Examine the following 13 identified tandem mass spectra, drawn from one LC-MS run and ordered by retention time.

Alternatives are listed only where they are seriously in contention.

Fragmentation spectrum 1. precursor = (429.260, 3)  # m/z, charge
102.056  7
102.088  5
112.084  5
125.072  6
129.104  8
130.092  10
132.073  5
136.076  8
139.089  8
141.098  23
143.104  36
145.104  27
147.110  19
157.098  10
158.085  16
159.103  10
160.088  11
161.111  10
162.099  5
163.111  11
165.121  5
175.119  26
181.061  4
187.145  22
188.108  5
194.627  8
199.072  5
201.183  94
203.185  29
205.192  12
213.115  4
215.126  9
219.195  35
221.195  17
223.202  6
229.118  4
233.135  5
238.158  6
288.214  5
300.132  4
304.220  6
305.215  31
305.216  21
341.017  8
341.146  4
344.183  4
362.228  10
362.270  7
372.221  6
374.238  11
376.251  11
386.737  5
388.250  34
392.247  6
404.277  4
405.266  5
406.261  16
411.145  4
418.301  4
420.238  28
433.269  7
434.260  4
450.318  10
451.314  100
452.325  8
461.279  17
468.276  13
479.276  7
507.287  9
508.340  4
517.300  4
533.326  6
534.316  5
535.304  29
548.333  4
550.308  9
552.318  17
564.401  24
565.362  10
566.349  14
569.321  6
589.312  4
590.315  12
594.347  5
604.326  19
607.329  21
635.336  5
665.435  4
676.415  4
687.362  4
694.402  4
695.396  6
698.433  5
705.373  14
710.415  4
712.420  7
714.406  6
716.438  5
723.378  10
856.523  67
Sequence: [iTRAQ8plex]-SSAGLDK[iTRAQ8plex] (very likely, 90%)
Modifications: an iTRAQ 8-plex tag on the N-terminus and an iTRAQ 8-plex tag on K7
Calculated monoisotopic mass: 1284.7499 Da
Explained intensity: 13%
Order not fixed by the main ion series: none
Peak labels: y1+ at 451.314; b4+ at 607.329; y2+ at 566.349; b3+ at 550.308; b2+ at 479.276; b1+ at 392.247; y2-H2O+ at 548.333; b4-H2O+ at 589.312

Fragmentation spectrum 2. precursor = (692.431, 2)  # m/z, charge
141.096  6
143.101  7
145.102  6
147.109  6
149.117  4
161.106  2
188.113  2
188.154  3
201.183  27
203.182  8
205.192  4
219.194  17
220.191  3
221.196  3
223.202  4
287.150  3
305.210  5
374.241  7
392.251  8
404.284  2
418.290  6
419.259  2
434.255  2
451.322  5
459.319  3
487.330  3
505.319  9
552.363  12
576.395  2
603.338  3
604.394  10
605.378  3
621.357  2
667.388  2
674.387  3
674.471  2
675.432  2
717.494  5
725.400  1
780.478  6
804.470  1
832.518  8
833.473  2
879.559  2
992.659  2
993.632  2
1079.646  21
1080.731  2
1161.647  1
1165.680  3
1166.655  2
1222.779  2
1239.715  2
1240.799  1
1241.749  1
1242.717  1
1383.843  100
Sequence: [iTRAQ8plex]-SLVLDTK[iTRAQ8plex] (very likely, 90%)
Modifications: an iTRAQ 8-plex tag on the N-terminus and an iTRAQ 8-plex tag on K7
Calculated monoisotopic mass: 1382.8594 Da
Explained intensity: 19%
Species: Homo sapiens
Order not fixed by the main ion series: none
Peak labels: y2+ at 552.363; b3+ at 604.394; b2+ at 505.319; b5+ at 832.518; b1+ at 392.251; y4+ at 780.478; y1+ at 451.322; b4+ at 717.494; y5+ at 879.559; a3+ at 576.395; y3+ at 667.388

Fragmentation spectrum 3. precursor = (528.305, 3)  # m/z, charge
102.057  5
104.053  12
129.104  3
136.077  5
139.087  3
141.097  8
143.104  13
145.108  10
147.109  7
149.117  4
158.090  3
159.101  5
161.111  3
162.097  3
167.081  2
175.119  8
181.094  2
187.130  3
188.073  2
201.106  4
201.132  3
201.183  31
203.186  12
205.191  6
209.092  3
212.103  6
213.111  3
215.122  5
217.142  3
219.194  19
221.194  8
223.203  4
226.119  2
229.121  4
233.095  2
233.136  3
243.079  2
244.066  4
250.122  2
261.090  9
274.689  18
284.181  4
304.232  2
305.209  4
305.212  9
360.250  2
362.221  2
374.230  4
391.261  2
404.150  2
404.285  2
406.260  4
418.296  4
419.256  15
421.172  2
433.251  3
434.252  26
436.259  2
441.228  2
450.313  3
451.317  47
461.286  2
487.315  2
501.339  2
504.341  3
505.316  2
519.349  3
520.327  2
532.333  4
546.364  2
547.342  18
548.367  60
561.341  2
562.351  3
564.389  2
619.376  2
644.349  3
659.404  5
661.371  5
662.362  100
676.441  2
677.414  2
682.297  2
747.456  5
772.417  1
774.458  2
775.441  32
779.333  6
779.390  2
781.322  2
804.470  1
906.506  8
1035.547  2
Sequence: [iTRAQ8plex]-ELDIMEPK[iTRAQ8plex] (near certain, 99%)
Modifications: an iTRAQ 8-plex tag on the N-terminus and an iTRAQ 8-plex tag on K8
Calculated monoisotopic mass: 1581.8898 Da
Explained intensity: 54%
Species: Homo sapiens
Order not fixed by the main ion series: none
Peak labels: b3+ at 662.362; y2+ at 548.367; y1+ at 451.317; b4+ at 775.441; b1+ at 434.252; y2++ at 274.689; b2+ at 547.342; Imm-M at 104.053; whole tag at 305.212; int ME at 261.090; b5+ at 906.506; a4+ at 747.456; y3-H2O+ at 659.404; a1+ at 406.260; b3-H2O+ at 644.349; a2+ at 519.349; y3+ at 677.414; b6+ at 1035.547; int ME-CO at 233.095; int ME-H2O at 243.079

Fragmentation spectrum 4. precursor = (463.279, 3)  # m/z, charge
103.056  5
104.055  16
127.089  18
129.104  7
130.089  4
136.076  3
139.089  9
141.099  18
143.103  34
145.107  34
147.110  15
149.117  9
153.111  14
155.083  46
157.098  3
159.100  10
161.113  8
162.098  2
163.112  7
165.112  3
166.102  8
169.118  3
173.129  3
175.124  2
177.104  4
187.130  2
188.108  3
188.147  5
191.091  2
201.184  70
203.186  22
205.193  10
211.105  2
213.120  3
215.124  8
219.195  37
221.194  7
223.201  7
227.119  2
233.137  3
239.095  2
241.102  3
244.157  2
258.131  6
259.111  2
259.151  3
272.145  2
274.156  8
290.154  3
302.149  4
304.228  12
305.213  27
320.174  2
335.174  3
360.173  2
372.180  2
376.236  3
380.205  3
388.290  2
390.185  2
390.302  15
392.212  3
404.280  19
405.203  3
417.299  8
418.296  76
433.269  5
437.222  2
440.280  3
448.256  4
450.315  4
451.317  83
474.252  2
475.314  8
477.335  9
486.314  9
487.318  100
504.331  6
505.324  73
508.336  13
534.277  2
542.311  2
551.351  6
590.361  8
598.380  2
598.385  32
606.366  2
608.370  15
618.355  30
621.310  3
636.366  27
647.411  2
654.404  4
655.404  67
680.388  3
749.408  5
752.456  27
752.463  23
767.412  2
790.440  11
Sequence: [iTRAQ8plex]-ISMPGFK[iTRAQ8plex] (near certain, 99%)
Modifications: an iTRAQ 8-plex tag on the N-terminus and an iTRAQ 8-plex tag on K7
Calculated monoisotopic mass: 1386.8155 Da
Explained intensity: 47%
Species: Homo sapiens
Order not fixed by the main ion series: none
Peak labels: b2-H2O+ at 487.318; y1+ at 451.317; b1+ at 418.296; b2+ at 505.324; y3+ at 655.404; y2+ at 598.385; b3-H2O+ at 618.355; b3+ at 636.366; whole tag at 305.213; y4+ at 752.463; Imm-M at 104.055; a3+ at 608.370; a1+ at 390.302; b5+ at 790.440; a2+ at 477.335; int PGF at 302.149

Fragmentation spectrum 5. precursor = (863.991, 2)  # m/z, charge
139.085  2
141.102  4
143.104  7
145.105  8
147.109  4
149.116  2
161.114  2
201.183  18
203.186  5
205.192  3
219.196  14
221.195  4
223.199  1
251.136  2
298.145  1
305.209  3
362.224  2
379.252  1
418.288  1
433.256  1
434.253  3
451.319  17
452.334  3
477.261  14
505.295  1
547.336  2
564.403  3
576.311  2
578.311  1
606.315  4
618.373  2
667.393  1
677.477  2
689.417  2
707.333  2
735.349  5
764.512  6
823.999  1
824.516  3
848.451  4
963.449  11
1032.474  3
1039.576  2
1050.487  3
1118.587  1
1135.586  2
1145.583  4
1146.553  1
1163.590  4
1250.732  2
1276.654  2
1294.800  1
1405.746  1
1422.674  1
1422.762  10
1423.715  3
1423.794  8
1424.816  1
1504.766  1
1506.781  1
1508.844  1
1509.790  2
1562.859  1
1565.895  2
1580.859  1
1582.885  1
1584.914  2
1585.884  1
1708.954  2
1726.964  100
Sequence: [iTRAQ8plex]-GDEELDSLIK[iTRAQ8plex] (near certain, 99%)
Modifications: an iTRAQ 8-plex tag on the N-terminus and an iTRAQ 8-plex tag on K10
Calculated monoisotopic mass: 1725.9610 Da
Explained intensity: 54%
Order not fixed by the main ion series: G1-D2, L5-D6
Peak labels: precursor+ at 1726.964; y1+ at 451.319; b2+ at 477.261; b6+ at 963.449; y4+ at 764.512; b4+ at 735.349; b8-H2O+ at 1145.583; b8+ at 1163.590; b3+ at 606.315; y2+ at 564.403; b7+ at 1050.487; b7-H2O+ at 1032.474; b9+ at 1276.654; a8+ at 1135.586; y8+ at 1250.732; y3+ at 677.477; a3+ at 578.311

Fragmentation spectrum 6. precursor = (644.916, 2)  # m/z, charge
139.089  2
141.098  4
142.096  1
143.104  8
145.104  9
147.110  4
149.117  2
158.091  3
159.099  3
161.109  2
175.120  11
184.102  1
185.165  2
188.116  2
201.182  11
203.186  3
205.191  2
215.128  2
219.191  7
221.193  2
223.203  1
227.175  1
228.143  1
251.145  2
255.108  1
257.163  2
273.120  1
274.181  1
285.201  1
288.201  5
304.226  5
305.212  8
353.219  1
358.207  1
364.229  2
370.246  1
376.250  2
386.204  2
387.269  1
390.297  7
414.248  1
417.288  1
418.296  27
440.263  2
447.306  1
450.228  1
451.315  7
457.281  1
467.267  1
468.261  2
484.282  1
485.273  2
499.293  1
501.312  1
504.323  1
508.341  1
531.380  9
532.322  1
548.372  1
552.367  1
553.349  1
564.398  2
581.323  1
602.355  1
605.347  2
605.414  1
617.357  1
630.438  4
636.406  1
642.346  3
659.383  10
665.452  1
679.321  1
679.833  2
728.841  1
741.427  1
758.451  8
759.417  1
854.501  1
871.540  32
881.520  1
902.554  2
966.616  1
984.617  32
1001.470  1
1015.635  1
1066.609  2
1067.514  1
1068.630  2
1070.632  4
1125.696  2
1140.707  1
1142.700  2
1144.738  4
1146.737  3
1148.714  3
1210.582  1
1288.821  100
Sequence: [iTRAQ8plex]-ILVGTNLVR (near certain, 99%)
Modifications: an iTRAQ 8-plex tag on the N-terminus
Calculated monoisotopic mass: 1287.8181 Da
Explained intensity: 55%
Species: Homo sapiens
Order not fixed by the main ion series: none
Peak labels: precursor+ at 1288.821; y8+ at 871.540; b1+ at 418.296; y1+ at 175.120; y6+ at 659.383; b2+ at 531.380; whole tag at 305.212; y7+ at 758.451; a1+ at 390.297; b3+ at 630.438; y1-NH3+ at 158.091; y6-NH3+ at 642.346; b6+ at 902.554; int GTNL at 386.204; y2-NH3+ at 257.163; y4-NH3+ at 484.282; int GTN at 273.120; y4+ at 501.312; y5+ at 602.355; y3+ at 387.269; int GTN-H2O at 255.108; b7+ at 1015.635; y7-NH3+ at 741.427; y8-NH3+ at 854.501; y3-NH3+ at 370.246; precursor-NH3++ at 636.406

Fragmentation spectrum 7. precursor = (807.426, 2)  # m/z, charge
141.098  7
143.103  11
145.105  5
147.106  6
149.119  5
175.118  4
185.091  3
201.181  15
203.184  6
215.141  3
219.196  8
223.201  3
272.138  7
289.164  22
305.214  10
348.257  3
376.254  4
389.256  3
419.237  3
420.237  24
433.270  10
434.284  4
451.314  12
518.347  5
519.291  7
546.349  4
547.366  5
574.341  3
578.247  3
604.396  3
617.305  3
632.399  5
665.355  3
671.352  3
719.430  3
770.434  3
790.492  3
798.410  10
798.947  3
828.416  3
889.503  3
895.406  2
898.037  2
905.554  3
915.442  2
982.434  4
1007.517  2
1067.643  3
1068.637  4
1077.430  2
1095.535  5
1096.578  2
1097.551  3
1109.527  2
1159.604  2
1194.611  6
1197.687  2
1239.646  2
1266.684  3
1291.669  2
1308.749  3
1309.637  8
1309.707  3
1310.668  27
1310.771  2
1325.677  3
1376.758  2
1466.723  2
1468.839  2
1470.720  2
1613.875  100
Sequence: [iTRAQ8plex]-DVLSVAFSSDNR (near certain, 99%)
Modifications: an iTRAQ 8-plex tag on the N-terminus
Calculated monoisotopic mass: 1612.8364 Da
Explained intensity: 23%
Species: Homo sapiens
Order not fixed by the main ion series: V5-F7, S8-D10
Peak labels: b1+ at 420.237; y2+ at 289.164; whole tag at 305.214; precursor-H2O++ at 798.410; y2-NH3+ at 272.138; y11+ at 1194.611; b3+ at 632.399; y10+ at 1095.535; y1+ at 175.118; y5+ at 578.247; a3+ at 604.396; b4+ at 719.430; b10+ at 1325.677

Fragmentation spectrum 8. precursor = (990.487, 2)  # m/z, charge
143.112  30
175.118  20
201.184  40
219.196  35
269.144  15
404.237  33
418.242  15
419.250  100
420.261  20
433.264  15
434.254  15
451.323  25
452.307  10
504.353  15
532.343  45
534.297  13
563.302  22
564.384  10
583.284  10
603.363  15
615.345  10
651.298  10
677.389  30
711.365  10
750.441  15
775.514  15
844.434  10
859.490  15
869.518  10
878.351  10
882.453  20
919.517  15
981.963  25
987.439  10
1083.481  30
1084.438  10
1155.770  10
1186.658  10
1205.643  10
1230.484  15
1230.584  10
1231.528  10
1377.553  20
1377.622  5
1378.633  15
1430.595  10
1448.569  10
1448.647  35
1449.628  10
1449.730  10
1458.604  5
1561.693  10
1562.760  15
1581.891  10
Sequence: [iTRAQ8plex]-NIAFFSTNC[Methylthio]VEGTAR (very likely, 90%)
Modifications: an iTRAQ 8-plex tag on the N-terminus and methylthio (MMTS) blocking on C9
Calculated monoisotopic mass: 1978.9548 Da
Explained intensity: 31%
Species: Homo sapiens
Order not fixed by the main ion series: F5-A14
Peak labels: b1+ at 419.250; b2+ at 532.343; y13+ at 1448.647; precursor-NH3++ at 981.963; y1+ at 175.118; b4+ at 750.441; a2+ at 504.353; b3+ at 603.363; y14+ at 1561.693; y8-NH3+ at 878.351; y13-H2O+ at 1430.595

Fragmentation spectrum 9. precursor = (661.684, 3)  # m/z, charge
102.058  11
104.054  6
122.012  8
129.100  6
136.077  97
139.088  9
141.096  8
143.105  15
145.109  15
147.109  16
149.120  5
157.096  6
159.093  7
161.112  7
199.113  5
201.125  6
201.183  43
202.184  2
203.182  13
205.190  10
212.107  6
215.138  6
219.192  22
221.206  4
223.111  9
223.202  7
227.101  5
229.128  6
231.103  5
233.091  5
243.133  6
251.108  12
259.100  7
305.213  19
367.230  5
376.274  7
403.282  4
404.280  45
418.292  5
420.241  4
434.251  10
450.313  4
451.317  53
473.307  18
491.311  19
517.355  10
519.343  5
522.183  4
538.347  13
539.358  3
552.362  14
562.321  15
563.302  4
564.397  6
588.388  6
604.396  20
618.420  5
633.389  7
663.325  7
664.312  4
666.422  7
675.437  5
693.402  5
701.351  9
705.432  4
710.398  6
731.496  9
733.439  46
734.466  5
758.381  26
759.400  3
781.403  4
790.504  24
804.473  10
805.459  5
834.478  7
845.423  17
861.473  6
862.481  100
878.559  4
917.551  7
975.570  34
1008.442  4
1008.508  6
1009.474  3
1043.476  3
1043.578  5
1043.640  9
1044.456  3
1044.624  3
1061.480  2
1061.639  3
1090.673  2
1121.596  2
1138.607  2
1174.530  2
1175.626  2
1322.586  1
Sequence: [iTRAQ8plex]-VSLEEIYSGC[Methylthio]TK[iTRAQ8plex] (near certain, 99%)
Modifications: an iTRAQ 8-plex tag on the N-terminus, methylthio (MMTS) blocking on C10 and an iTRAQ 8-plex tag on K12
Calculated monoisotopic mass: 1982.0314 Da
Explained intensity: 48%
Order not fixed by the main ion series: G9-C10
Peak labels: b5+ at 862.481; Imm-Y at 136.077; y1+ at 451.317; b4+ at 733.439; b1+ at 404.280; b6+ at 975.570; y4+ at 758.381; b3+ at 604.396; b2+ at 491.311; whole tag at 305.213; b2-H2O+ at 473.307; y5+ at 845.423; y2+ at 552.362; int LE-CO at 215.138; int SL at 201.125; int LE at 243.133

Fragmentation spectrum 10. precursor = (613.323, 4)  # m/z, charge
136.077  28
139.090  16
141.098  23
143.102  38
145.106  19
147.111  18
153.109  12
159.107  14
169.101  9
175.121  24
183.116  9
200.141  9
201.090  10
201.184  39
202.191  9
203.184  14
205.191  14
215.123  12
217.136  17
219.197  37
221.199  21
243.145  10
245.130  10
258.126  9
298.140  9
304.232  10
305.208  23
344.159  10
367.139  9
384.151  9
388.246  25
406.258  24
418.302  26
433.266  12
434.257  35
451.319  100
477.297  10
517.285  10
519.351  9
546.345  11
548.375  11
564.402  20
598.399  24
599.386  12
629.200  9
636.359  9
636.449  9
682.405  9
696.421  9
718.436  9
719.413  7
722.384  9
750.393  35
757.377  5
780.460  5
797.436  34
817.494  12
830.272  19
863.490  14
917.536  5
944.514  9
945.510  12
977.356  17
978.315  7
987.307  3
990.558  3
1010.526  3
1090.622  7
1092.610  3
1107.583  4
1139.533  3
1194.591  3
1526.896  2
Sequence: [iTRAQ8plex]-TLYDFPGNDAEDLPFK[iTRAQ8plex] (very likely, 90%)
Modifications: an iTRAQ 8-plex tag on the N-terminus and an iTRAQ 8-plex tag on K16
Calculated monoisotopic mass: 2449.2627 Da
Explained intensity: 20%
Species: Homo sapiens
Order not fixed by the main ion series: P6-F15
Peak labels: y1+ at 451.319; b4+ at 797.436; Imm-Y at 136.077; b1+ at 406.258; b2+ at 519.351; b3+ at 682.405; b5+ at 944.514; b8-H2O+ at 1194.591

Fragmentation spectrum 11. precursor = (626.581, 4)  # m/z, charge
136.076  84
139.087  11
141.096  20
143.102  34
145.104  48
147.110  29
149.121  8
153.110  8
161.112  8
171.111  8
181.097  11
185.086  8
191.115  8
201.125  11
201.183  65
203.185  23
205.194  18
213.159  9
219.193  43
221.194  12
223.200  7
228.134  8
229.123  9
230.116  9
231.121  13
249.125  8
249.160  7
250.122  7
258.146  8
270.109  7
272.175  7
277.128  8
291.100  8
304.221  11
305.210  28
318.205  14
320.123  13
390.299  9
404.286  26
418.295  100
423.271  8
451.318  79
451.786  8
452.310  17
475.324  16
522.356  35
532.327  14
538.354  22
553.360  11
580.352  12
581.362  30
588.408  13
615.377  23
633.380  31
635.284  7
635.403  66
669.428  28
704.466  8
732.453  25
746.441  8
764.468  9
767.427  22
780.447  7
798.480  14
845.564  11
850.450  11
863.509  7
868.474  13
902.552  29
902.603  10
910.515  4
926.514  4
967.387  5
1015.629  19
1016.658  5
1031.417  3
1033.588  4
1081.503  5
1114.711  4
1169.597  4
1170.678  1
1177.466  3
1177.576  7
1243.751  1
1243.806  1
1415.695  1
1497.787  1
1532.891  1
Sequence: [iTRAQ8plex]-IYADTFGDINYQEFAK[iTRAQ8plex] (near certain, 99%)
Modifications: an iTRAQ 8-plex tag on the N-terminus and an iTRAQ 8-plex tag on K16
Calculated monoisotopic mass: 2502.2892 Da
Explained intensity: 32%
Species: Homo sapiens
Order not fixed by the main ion series: A3-D4, F6-Y11
Peak labels: b1+ at 418.295; Imm-Y at 136.076; y1+ at 451.318; y2+ at 522.356; b2+ at 581.362; y3+ at 669.428; b4+ at 767.427; y4+ at 798.480; int FGD at 320.123; b5+ at 868.474; b5-H2O+ at 850.450; a2+ at 553.360; a1+ at 390.299; y4-H2O+ at 780.447; y5+ at 926.514; b8-H2O+ at 1169.597

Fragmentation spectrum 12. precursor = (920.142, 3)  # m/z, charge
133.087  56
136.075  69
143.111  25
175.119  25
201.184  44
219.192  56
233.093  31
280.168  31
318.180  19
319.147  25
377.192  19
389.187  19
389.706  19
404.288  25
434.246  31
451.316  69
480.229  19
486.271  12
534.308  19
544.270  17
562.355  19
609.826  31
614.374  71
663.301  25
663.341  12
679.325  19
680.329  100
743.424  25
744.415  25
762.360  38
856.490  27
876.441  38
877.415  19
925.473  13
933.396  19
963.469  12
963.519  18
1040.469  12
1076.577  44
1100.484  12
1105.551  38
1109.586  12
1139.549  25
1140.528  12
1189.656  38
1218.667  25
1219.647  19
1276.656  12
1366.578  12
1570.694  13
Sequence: [iTRAQ8plex]-EMDPVTQLYTMTSTLEYK[iTRAQ8plex] (very likely, 90%)
Modifications: an iTRAQ 8-plex tag on the N-terminus and an iTRAQ 8-plex tag on K18
Calculated monoisotopic mass: 2757.4066 Da
Explained intensity: 30%
Species: Homo sapiens
Order not fixed by the main ion series: E1-D3, P4-V5, T6-Q7, L8-T10, M11-L15
Peak labels: b3+ at 680.329; y2+ at 614.374; Imm-Y at 136.075; y1+ at 451.316; b5+ at 876.441; b7+ at 1105.551; y3+ at 743.424; y8+ at 1276.656

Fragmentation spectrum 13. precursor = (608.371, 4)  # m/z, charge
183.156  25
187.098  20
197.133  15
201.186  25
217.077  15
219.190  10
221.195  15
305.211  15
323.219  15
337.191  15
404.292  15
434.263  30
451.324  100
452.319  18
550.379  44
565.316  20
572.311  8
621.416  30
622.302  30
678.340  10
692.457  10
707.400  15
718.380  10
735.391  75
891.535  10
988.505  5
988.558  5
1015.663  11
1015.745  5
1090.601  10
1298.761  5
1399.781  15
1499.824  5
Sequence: [iTRAQ8plex]-EMGLPVGTAAIAPIIAAVK[iTRAQ8plex] (very likely, 90%)
Modifications: an iTRAQ 8-plex tag on the N-terminus and an iTRAQ 8-plex tag on K19
Calculated monoisotopic mass: 2429.4541 Da
Explained intensity: 56%
Species: Homo sapiens
Order not fixed by the main ion series: M2-G3, P5-G7, T8-A12, P13-I15
Peak labels: y1+ at 451.324; b4+ at 735.391; y2+ at 550.379; y3+ at 621.416; b1+ at 434.263; b3+ at 622.302; whole tag at 305.211; a4+ at 707.400; y7+ at 1015.663; y4+ at 692.457; b7+ at 988.558

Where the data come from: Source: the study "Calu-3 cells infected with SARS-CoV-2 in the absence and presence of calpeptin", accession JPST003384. Taxonomy: Homo sapiens. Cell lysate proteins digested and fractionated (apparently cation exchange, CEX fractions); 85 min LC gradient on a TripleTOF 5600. The sample: strain: Calu-3; material: cells. The sample was digested using trypsin. Data were collected on TripleTOF 5600.